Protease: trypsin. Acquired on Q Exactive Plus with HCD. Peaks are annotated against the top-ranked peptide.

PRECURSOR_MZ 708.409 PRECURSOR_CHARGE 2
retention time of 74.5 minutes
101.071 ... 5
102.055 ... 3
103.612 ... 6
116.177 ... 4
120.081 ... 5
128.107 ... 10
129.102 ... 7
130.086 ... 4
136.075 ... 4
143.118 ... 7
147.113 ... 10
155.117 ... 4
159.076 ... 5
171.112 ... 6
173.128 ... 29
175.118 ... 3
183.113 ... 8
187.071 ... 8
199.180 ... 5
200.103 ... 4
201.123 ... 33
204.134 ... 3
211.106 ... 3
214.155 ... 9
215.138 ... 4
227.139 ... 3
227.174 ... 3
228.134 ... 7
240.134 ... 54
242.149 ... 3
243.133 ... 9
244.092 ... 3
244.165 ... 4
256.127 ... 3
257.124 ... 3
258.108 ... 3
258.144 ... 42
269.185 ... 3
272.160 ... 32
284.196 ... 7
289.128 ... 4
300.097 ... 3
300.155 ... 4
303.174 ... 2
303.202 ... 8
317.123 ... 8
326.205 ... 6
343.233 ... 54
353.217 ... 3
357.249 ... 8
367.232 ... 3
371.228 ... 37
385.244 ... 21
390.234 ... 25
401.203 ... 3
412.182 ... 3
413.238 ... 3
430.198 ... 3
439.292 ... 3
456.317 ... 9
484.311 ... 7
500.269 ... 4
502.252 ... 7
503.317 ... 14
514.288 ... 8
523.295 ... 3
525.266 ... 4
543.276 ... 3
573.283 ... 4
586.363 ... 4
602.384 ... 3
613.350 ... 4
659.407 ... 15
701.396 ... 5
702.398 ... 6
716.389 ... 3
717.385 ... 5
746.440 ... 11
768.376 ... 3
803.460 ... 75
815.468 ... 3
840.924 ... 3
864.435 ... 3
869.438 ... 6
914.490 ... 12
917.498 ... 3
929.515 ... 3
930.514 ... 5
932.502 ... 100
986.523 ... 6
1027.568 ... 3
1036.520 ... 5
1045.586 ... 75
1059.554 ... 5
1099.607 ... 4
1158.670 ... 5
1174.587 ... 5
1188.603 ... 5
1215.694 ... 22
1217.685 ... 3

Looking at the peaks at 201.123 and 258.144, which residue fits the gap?
The spacing of 57.021 matches glycine (G), whose residue mass is 57.021.

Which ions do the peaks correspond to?
147.113 y1 +K; 303.202 y3 +GV; 390.234 y4 +S; 503.317 y5 +I; 602.384 y6 +V; 659.407 y7 +G; 746.440 y8 +S; 803.460 y9 +G; 932.502 y10 +E; 1045.586 y11 +I; 523.295 y11^2; 1158.670 y12 +L; 1215.694 y13 +G; 201.123 b2 +VT; 258.144 b3 +G; 371.228 b4 +L; 484.311 b5 +I; 613.350 b6 +E; 129.102 y1-18; 130.086 y1-17; 914.490 y10-18; 1027.568 y11-18; 514.288 y11-18^2; 183.113 b2-18; 240.134 b3-18; 353.217 b4-18; 173.128 a2; 343.233 a4; 456.317 a5; 143.118 internal GL-28; 159.076 internal TG; 171.112 internal GL; 187.071 internal EG; 199.180 internal LI-28; 215.138 internal IE-28; 227.174 internal LI; 243.133 internal IE; 272.160 internal TGL; 284.196 internal GLI; 300.155 internal IEG; 385.244 internal TGLI; 413.238 internal GLIE; 102.055 Imm-E

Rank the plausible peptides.
- VTGLIEGSGVISGVK (99%)

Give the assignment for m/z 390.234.
m/z: 390.234 | Ion: y4 | Description: the last 4 residues (SGVK), charge 1+